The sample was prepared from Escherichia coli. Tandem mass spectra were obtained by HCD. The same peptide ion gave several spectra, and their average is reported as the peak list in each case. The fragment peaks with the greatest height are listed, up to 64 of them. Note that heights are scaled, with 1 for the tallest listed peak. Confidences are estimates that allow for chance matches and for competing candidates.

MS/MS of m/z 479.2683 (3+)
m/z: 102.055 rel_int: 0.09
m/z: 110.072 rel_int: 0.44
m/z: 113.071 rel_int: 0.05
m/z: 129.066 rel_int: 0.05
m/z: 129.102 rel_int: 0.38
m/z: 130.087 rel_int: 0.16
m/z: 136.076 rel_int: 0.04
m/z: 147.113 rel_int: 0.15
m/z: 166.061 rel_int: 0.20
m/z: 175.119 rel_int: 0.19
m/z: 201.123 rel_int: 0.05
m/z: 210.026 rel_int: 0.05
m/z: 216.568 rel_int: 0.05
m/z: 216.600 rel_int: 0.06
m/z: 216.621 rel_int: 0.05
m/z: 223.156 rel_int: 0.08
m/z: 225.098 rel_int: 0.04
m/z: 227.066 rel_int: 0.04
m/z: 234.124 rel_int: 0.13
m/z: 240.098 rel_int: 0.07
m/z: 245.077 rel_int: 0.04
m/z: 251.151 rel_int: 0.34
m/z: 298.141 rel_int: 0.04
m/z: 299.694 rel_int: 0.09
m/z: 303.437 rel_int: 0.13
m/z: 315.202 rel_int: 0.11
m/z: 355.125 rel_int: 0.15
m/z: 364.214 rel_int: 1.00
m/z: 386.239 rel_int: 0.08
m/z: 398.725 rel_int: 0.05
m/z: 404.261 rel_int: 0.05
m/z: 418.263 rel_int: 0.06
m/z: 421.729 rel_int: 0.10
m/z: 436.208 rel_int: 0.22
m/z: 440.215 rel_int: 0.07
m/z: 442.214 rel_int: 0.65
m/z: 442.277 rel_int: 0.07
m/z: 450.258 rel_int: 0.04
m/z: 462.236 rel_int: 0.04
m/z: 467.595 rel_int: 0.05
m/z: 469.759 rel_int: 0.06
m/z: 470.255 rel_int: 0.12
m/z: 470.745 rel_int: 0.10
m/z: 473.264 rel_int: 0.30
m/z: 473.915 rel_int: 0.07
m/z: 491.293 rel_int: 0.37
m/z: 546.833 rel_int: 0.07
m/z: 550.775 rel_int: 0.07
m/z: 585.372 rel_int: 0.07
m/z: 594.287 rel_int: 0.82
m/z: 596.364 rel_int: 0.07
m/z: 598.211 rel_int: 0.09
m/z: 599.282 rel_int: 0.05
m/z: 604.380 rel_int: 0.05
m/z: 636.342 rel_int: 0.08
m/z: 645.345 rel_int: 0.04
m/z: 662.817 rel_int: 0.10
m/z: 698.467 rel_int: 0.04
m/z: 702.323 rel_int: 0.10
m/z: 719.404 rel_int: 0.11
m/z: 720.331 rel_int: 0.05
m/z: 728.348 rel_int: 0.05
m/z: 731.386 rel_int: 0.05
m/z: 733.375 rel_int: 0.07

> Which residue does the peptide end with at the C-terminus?
Lysine, written K.

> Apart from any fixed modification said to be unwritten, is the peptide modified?
Negative.

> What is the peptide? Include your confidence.
EDVEKHLAKAPAK, secure

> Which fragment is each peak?
102.06: a1, 110.07: imm(H), 129.10: y1-H2O, 130.09: y1-NH3, 147.11: y1, 201.12: y2-NH3, 227.07: b2-H2O, 245.08: b2, 315.20: y3, 386.24: y4, 418.26: y8^2, 473.26: precursor-H2O^3, 546.83: y10^2, 585.37: y6, 596.36: y11^2, 636.34: b12-H2O^2, 645.35: b12^2, 720.33: b6-H2O